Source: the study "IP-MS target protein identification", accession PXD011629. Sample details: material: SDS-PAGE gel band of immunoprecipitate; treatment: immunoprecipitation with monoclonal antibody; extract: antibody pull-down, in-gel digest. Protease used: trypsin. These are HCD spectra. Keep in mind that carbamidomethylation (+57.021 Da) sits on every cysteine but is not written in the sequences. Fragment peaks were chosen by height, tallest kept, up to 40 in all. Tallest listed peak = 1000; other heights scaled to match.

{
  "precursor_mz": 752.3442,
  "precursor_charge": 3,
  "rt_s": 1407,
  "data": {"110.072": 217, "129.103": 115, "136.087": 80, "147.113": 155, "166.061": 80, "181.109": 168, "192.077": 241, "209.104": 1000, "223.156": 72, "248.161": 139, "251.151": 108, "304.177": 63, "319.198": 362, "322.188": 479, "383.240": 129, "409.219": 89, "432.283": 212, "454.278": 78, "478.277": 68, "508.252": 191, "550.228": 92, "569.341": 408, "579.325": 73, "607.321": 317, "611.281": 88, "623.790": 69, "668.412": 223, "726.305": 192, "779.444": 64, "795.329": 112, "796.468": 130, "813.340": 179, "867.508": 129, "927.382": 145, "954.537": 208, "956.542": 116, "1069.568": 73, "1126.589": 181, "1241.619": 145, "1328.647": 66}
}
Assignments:
110.07  Imm-H
129.10  y1-H2O+
147.11  y1+
181.11  a2+
209.10  b2+
223.16  int. HL-CO
248.16  y2+
251.15  int. HL
304.18  b3-H2O+
319.20  y3+
322.19  b3+
409.22  b4+
432.28  y4+
478.28  int. QVHI
569.34  y5+
611.28  b6+
668.41  y6+
726.31  b7+
779.44  y7-NH3+
795.33  b8-H2O+
796.47  y7+
813.34  b8+
867.51  y8+
927.38  b9+
954.54  y9+
1069.57  y10+
1126.59  y11+
1241.62  y12+
1328.65  y13+
Best candidate: AHLSSDDSNSN[+0.9840]GDSAQVHIATK - very strong
Formula: C90H143N29O39
Precursor mass error: +0.4 ppm
Intensity explained: 79%
Backbone bonds with an ion: 19 of 21
Source protein: A-kinase anchor protein 11 (AKAP11, Q9UKA4)
Neutral mass: 2254.011 Da
Order not shown by the fragments: A1-H2, S5-D6